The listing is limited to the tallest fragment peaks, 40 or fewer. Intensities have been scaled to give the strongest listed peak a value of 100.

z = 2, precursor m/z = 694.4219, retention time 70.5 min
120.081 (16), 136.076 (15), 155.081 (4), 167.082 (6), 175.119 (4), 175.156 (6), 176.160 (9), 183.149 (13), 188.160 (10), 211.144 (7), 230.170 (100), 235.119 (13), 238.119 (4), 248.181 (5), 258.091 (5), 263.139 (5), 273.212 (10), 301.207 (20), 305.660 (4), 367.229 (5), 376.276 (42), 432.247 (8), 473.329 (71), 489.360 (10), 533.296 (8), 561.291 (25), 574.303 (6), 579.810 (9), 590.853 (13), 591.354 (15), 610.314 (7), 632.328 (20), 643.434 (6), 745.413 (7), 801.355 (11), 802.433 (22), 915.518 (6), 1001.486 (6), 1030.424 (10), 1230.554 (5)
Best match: [TMT6plex]-AMEAIGLPK[TMT6plex]
Conf.: 99%
Formula: C57[13C]8H112N12[15N]2O16S; Precursor error: -1.3 ppm; Bond coverage: 8 of 8; Precursor neutral mass: 1386.829 Da; Order not shown by the fragments: none
Identified fragments:
183.149 → internal LP-CO
211.144 → internal LP
230.170 → tag ion
273.212 → a1
301.207 → b1
376.276 → y1
432.247 → b2
473.329 → y2
533.296 → a3
561.291 → b3
632.328 → b4
643.434 → y4
745.413 → b5
802.433 → b6
915.518 → b7

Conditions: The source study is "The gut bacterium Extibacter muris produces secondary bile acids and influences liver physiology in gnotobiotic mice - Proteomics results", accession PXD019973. Species sampled: Mus musculus. Sample conditions: material: liver. Digested with trypsin. Mass spectrometer used: Q Exactive HF.